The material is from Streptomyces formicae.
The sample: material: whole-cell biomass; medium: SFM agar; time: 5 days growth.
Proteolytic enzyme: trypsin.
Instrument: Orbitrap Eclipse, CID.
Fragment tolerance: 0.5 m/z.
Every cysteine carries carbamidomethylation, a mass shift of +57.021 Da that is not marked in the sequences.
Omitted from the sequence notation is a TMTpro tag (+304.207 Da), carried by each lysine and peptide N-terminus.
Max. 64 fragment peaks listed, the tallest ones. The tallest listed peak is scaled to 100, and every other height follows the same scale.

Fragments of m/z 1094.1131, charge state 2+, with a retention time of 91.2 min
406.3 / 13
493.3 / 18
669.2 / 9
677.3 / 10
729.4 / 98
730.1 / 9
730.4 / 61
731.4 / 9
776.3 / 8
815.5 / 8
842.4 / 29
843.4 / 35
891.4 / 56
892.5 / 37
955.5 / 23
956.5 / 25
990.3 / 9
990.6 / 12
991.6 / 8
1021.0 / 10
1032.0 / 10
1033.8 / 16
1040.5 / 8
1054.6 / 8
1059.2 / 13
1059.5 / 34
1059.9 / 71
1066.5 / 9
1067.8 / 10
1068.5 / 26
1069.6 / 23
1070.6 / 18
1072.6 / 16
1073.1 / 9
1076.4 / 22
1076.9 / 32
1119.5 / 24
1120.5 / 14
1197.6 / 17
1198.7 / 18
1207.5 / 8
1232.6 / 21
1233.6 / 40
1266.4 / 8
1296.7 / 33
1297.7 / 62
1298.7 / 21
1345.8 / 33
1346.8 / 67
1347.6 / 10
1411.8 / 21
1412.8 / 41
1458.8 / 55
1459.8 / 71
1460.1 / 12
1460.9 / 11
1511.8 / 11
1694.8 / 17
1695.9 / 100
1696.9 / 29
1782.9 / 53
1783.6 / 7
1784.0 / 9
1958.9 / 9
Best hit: TSPSVDVEILLPAGSELR (near certain, 99%)
Modifications: only the fixed ones
Formula: C90[13C]7H164N22[15N]2O32
Error: -0.1 ppm
Intensity explained: 35%
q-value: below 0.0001
Protein match: DUF4097 domain-containing protein (KY5_5708, A0A291QGT9)
Species: Streptomyces formicae
Measured neutral mass: 2186.212 Da
Annotated peaks: 729.4 y7; 842.4 y8; 955.5 y9; 1068.5 y10; 1197.6 y11; 1296.7 y12; 1411.8 y13; 1694.8 y16; 406.3 b1; 493.3 b2; 677.3 b4; 776.3 b5; 891.4 b6; 990.6 b7; 1119.5 b8; 1232.6 b9; 1345.8 b10; 1458.8 b11; 892.5 b6 iso1; 991.6 b7 iso1; 1120.5 b8 iso1